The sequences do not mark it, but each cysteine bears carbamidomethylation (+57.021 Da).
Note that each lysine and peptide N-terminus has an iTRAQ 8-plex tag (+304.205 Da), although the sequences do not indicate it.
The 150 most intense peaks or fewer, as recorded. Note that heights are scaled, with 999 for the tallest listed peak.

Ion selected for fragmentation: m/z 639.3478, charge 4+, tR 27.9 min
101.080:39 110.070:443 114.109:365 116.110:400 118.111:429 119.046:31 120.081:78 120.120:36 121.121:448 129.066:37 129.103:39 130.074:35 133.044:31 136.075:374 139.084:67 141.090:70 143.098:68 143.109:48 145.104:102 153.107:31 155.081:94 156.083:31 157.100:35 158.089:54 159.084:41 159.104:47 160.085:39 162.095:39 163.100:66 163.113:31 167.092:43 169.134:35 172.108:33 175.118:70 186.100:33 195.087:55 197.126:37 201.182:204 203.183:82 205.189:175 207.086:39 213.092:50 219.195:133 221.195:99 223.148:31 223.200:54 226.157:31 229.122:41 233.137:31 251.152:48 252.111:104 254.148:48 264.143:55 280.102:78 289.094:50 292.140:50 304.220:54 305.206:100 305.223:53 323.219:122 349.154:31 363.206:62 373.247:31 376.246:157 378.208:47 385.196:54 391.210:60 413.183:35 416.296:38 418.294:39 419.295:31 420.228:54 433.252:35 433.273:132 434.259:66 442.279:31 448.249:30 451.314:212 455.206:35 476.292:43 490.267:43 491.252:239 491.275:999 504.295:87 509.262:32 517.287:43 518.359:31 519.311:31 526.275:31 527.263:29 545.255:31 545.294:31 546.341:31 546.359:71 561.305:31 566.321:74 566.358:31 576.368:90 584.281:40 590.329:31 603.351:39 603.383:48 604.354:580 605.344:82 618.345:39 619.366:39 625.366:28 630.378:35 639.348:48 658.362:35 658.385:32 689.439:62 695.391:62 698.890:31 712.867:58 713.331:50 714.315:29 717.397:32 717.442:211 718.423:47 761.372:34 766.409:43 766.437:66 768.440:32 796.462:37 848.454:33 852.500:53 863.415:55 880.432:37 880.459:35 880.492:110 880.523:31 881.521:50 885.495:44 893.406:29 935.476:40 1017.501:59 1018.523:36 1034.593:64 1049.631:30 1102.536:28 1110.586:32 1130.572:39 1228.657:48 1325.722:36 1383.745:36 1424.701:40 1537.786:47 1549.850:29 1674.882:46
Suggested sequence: ADIIYPGHGPVIHNAEDK - 99%
Elemental formula: C101[13C]14H180N30[15N]2O33
Theoretical neutral mass: 2553.3801 Da
Precursor mass error: -7.0 ppm
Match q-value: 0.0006
Protein match: Endoribonuclease LACTB2 (LACTB2, A0ABI7W6X0)
Protein positions: 192-209
Neutral mass: 2553.362 Da
Stretches of unproven order: P6-G7, V11-I12, E16-D17
Fragment assignments: 110.07 [Imm-H] | 114.11 [tag reporter] | 116.11 [tag reporter] | 118.11 [tag reporter] | 120.12 [tag reporter] | 121.12 [tag reporter] | 136.08 [Imm-Y] | 155.08 [PG internal] | 167.09 [GH-CO internal] | 169.13 [PV-CO internal] | 195.09 [GH internal] | 197.13 [PV internal] | 251.15 [IH internal] | 252.11 [HN internal] | 254.15 [GPV internal] | 292.14 [PGH internal] | 376.25 [b1] | 391.21 [HGPV internal] | 451.31 [y1] | 491.28 [b2] | 509.26 [y6(2+)] | 576.37 [a3] | 604.35 [b3] | 639.35 [precursor(4+)] | 695.39 [y3] | 717.44 [b4] | 766.44 [y4] | 880.46 [y5] | 880.49 [b5] | 1034.59 [b7] | 1228.66 [b9] | 1325.72 [b10] | 1383.75 [y10] | 1674.88 [y13]

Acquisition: Organism of origin: Felis catus. Sample details: time: 7 days post-infection. Cleavage enzyme: trypsin. Analysis was carried out on TripleTOF 5600.